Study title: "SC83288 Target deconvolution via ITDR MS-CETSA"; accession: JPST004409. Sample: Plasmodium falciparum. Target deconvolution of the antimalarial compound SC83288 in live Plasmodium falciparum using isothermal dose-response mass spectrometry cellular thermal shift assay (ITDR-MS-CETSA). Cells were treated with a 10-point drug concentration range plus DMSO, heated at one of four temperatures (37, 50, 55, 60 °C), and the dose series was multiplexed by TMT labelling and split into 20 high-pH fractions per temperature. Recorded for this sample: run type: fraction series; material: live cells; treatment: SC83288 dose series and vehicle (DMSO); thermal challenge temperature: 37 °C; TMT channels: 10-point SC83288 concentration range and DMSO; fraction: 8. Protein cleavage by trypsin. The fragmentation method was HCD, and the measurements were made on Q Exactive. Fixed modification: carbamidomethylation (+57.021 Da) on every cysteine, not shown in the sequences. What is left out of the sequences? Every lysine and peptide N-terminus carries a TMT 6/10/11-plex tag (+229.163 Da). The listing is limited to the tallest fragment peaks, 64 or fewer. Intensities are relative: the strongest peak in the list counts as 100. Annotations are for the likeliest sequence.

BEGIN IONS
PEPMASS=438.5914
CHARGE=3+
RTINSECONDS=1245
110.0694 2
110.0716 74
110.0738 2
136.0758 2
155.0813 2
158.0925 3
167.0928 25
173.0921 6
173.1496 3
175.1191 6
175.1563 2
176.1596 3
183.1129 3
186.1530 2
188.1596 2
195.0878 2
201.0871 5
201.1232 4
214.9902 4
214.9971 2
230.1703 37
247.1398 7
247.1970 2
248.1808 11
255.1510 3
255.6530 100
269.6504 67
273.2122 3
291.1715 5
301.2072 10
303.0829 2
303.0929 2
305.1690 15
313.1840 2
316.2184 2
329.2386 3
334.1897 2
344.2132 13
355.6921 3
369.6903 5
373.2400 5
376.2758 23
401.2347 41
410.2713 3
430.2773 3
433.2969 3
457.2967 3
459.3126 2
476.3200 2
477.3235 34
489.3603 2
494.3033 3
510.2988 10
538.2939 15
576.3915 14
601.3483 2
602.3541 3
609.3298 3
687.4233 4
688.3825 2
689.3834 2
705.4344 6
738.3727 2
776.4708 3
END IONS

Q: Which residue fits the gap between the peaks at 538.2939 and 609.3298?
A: With a residue mass of 71.0371, alanine (A) matches the gap of 71.0359.

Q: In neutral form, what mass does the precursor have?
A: 1312.752 Da = 3 × (m/z − 1.00728).

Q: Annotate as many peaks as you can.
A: {"y1 +K": 376.28, "y2 +T": 477.32, "y3 +V": 576.39, "y4 +E": 705.43, "y5 +A": 776.47, "b1 +N": 344.21, "b2 +G": 401.23, "b3 +H": 538.29, "b3^2+": 269.65, "b4 +A": 609.33, "b4^2+": 305.17, "b5 +E": 738.37, "b5^2+": 369.69, "y2-H2O": 459.31, "y4-H2O": 687.42, "a1": 316.22, "a2": 373.24, "a3": 510.30, "int. GH-CO": 167.09, "int. AE-CO": 173.09, "int. VT-H2O": 183.11, "int. GH": 195.09, "int. AE": 201.09, "int. VT": 201.12, "immonium H": 110.07, "tag ion": 230.17}

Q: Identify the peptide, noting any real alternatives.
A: NGHAEVTK
Match confidence: 99%
Also possible: none found

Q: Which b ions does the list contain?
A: b1, b2, b3, b4 and b5.

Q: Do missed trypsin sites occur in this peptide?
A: None.

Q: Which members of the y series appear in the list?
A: y1, y2, y3, y4 and y5.